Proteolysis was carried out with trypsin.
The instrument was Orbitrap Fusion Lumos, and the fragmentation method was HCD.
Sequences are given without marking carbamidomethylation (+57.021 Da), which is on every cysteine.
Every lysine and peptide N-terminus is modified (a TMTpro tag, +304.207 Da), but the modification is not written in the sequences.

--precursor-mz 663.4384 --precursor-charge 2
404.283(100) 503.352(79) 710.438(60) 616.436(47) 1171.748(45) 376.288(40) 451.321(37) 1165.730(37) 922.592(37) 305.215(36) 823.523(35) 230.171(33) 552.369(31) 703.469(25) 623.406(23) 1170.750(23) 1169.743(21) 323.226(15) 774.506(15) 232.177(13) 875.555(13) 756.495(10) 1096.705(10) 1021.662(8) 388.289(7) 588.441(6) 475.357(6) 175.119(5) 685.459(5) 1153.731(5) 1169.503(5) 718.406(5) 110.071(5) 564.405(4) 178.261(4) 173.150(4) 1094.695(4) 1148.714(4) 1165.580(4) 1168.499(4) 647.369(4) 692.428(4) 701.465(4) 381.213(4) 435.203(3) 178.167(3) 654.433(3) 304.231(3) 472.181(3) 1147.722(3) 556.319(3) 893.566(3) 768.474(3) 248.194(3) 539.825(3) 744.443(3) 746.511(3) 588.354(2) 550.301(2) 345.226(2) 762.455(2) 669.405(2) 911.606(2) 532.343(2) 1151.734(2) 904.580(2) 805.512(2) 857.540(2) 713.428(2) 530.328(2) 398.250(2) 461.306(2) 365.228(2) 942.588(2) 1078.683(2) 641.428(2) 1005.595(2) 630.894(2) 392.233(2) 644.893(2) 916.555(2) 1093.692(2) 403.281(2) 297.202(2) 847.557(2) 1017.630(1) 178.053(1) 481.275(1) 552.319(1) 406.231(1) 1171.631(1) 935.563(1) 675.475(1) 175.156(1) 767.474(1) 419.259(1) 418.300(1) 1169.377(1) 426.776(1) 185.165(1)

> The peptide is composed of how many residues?
7 residues long.

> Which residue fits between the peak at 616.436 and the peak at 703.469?
It works out to 87.033, which fits serine (S) (residue mass 87.032).

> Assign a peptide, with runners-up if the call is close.
VVISATK - 0.99

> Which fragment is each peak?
[(451.321, "y1"), (552.369, "y2"), (623.406, "y3"), (710.438, "y4"), (823.523, "y5"), (922.592, "y6"), (404.283, "b1"), (503.352, "b2"), (616.436, "b3"), (703.469, "b4"), (774.506, "b5"), (875.555, "b6"), (692.428, "y4-H2O"), (805.512, "y5-H2O"), (904.580, "y6-H2O"), (685.459, "b4-H2O"), (756.495, "b5-H2O"), (857.540, "b6-H2O"), (376.288, "a1"), (475.357, "a2"), (588.441, "a3"), (675.475, "a4"), (746.511, "a5"), (847.557, "a6"), (654.433, "precursor-H2O^2"), (305.215, "whole tag")]